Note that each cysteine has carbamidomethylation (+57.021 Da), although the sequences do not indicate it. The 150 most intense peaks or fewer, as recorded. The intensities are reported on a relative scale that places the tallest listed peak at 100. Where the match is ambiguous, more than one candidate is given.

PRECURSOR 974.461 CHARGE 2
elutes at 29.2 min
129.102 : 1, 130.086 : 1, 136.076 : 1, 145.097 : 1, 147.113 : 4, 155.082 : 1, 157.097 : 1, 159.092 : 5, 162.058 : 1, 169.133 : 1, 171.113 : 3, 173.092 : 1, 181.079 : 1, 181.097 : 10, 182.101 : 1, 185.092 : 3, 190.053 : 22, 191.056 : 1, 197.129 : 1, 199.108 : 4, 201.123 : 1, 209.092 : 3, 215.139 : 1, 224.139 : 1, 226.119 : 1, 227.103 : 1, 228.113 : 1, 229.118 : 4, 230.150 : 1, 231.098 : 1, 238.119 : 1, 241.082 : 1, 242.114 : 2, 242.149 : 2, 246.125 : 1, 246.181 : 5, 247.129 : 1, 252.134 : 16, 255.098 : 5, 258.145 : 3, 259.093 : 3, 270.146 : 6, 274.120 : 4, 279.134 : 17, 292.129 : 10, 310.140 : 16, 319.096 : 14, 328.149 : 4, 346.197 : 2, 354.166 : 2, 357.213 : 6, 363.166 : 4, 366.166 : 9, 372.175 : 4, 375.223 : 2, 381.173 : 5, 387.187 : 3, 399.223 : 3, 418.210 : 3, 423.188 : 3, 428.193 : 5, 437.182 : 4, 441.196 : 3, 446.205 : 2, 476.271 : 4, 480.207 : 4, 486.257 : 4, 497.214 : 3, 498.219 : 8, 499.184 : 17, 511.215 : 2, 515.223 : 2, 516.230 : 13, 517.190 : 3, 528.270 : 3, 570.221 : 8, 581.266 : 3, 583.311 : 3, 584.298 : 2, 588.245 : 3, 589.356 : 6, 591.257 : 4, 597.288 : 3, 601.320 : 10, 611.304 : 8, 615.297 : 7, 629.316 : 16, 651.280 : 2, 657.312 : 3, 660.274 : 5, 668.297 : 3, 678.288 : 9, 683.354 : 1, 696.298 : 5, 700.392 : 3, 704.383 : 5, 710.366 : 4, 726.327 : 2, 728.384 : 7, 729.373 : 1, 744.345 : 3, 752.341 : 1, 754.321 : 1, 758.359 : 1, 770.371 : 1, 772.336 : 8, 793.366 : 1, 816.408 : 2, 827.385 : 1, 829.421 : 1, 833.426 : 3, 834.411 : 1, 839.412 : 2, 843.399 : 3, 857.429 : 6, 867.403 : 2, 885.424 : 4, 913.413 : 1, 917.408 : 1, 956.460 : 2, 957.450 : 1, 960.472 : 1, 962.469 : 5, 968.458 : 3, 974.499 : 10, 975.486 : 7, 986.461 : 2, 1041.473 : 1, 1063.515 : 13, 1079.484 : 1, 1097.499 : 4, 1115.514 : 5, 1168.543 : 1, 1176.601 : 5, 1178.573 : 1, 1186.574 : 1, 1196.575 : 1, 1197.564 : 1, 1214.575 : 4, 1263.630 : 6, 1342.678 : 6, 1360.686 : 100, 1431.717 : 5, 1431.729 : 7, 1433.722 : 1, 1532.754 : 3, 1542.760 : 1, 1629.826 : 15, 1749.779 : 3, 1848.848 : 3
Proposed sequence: [Acetyl]-M[Oxidation]EPTAPSLTEEDLTEVK [confident, 99%]
PTMs: acetylation on the N-terminus and oxidation on M1 | Elemental formula: C82H134N18O34S | Monoisotopic mass: 1946.9031 Da | Backbone bonds with an ion: 16 of 16
Peaks accounted for:
129.102 y1-18
130.086 y1-17
145.097 TA-28 internal
147.113 y1
155.082 TA-18 internal
157.097 PS-28 internal
162.058 a1
171.113 PT-28 internal
173.092 TA internal
181.097 PT-18 internal
182.101 PT-18 internal 13C
185.092 PS internal
190.053 b1
191.056 b1 13C
197.129 LT-18 internal
199.108 PT internal
201.123 SL internal
209.092 EP-18 internal
215.139 LT internal
227.103 EP internal
229.118 DL internal
231.098 TE internal
241.082 EE-18 internal
246.181 y2
252.134 PTA-18 internal
255.098 b2-64
259.093 EE internal
270.146 PTA internal
310.140 EPT-18 internal
319.096 b2
328.149 EPT internal
357.213 y3-18
375.223 y3
399.223 PSLT internal
476.271 y4
499.184 b4-18
517.190 b4
528.270 PSLTE internal
570.221 b5-18
589.356 y5
657.312 PSLTEE internal
704.383 y6
816.408 y7-17
833.426 y7
962.469 y8
986.461 b9
1063.515 y9
1176.601 y10
1263.630 y11
1342.678 y12-18
1360.686 y12
1431.717 y13
1532.754 y14
1629.826 y15

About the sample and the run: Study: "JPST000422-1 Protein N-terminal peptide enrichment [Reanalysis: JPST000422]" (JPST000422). Sample conditions: run type: fraction series; organism: Homo sapiens; strain: HEK293T; material: cells; extract: TrypN digest, SCX salt gradient fractionation; fraction: SCX fraction 4. The proteins had been digested by trypsin. The experiment used Orbitrap Fusion Lumos as its mass spectrometer.